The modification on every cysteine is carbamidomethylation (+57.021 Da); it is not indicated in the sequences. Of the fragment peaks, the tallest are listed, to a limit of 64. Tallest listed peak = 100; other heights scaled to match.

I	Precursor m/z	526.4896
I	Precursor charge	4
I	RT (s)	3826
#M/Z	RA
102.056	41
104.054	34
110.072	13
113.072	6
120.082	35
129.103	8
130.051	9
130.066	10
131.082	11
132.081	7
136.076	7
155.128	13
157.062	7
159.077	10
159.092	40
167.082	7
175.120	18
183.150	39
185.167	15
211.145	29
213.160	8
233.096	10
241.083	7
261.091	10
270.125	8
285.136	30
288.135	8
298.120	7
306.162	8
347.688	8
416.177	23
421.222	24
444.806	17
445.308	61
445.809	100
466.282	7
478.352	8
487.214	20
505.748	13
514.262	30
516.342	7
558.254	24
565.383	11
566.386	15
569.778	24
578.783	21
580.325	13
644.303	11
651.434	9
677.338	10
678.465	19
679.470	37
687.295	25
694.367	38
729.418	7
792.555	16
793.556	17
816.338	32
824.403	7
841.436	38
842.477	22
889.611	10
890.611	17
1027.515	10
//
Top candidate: FHMAAEEMEWFNNYKR
Confidence in the match: 0.99
Competing matches: none
Chemical formula: C95H131N25O26S2
Monoisotopic mass: 2101.9139 Da
Mass error: +7.3 ppm
Backbone bonds with an ion: 13 of 15
Source protein: DNA replication complex GINS protein PSF1 (GINS1, Q14691)
Residues: 104-119
Species: Homo sapiens
Peak assignments:
102.056 imm. E
159.092 imm. W
841.436 y6
694.367 y5
120.082 imm. F
104.054 imm. M
816.338 b7
285.136 b2
514.262 y7(2+)
687.295 b6
421.222 y6(2+)
558.254 b5
569.778 y8-H2O(2+)
416.177 b3
578.783 y8(2+)
487.214 b4
175.120 y1
580.325 y4
110.072 imm. H
505.748 y7-NH3(2+)
644.303 y9(2+)
1027.515 y7
261.091 internal-EM
677.338 y5-NH3
233.096 internal-EM-CO
347.688 y5(2+)
466.282 y3
824.403 y6-NH3
136.076 imm. Y

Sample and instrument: The specimen is from Homo sapiens. The sample: extract: whole proteome; method: triplex SILAC (light/medium/heavy), basic reversed-phase fractionation, Q Exactive; silac mix: light DMSO, medium lenalidomide 1 uM, heavy lenalidomide 10 uM; fraction: 15. Protease: trypsin. The data were collected using HCD fragmentation.